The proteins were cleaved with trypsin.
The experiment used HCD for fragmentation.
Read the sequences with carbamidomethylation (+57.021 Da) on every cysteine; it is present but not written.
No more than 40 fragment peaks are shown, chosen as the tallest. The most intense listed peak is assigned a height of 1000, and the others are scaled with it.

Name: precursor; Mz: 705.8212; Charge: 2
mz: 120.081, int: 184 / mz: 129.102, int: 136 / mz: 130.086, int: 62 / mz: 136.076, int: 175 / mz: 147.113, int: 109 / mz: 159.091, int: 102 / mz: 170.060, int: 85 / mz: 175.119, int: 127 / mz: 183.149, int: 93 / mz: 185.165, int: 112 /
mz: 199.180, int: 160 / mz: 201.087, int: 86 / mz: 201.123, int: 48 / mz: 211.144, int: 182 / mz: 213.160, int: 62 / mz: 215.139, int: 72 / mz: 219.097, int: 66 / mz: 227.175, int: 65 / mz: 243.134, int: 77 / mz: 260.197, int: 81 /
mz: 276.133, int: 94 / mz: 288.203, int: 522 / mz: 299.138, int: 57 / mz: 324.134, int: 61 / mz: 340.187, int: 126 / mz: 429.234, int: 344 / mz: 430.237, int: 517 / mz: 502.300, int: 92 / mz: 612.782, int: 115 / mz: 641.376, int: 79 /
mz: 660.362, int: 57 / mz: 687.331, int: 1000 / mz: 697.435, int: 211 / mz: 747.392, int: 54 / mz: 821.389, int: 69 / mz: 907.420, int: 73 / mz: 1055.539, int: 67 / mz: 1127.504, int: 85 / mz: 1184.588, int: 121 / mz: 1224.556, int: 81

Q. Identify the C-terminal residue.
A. K, lysine.

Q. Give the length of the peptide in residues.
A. It has 12 residues.

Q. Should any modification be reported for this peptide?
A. Nope.

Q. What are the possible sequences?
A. WPGYCSPSTDLK - almost certain, 99%

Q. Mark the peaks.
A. 147.113 y1, 260.197 y2, 660.362 y6, 747.392 y7, 907.420 y8, 1127.504 y10, 1224.556 y11, 612.782 y11++, 129.102 y1-H2O, 130.086 y1-NH3, 136.076 imm Y, 159.091 imm W

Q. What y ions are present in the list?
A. y1, y2, y6, y7, y8, y10 and y11.

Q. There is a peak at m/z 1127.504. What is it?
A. It is y10 at m/z 1127.504: the last 10 residues (GYCSPSTDLK), charge 1+.

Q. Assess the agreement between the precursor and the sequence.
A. From the calculated m/z, 705.8216, an error of -0.5 ppm follows.